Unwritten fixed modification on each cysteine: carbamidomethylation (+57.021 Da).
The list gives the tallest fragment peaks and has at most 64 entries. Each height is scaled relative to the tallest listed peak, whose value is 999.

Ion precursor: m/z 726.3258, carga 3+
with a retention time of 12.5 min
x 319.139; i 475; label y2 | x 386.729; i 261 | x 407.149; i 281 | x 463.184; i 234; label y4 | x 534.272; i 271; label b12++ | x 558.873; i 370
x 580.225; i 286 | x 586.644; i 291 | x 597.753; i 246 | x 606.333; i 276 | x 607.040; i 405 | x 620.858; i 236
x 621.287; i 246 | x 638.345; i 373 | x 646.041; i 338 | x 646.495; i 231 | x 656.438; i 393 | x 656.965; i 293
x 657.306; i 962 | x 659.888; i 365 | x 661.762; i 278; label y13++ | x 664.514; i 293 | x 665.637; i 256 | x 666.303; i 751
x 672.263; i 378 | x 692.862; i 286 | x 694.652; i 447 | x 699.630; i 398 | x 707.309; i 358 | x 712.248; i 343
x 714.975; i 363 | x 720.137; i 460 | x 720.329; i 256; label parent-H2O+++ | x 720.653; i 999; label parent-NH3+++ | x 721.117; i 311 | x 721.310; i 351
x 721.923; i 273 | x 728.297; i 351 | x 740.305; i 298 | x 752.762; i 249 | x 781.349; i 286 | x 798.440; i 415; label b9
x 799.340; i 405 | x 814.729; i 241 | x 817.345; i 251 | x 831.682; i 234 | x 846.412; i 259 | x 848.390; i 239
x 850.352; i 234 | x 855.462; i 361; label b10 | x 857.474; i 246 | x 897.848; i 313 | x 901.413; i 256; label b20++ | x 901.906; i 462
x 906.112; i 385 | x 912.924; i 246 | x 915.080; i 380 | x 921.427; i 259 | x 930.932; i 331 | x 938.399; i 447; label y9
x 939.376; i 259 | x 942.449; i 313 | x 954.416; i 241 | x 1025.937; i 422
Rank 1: KGSSGKPGVGPDGDFSSPGSGHY (0.80); else other (0.20)

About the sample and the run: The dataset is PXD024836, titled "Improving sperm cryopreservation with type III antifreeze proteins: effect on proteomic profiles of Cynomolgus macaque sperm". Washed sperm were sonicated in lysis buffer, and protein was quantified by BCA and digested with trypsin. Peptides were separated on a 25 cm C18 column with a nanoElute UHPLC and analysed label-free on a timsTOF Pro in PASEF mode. Conditions of this sample: organism: Macaca fascicularis; material: sperm. The protease here was trypsin. The peptides were measured on timsTOF Pro.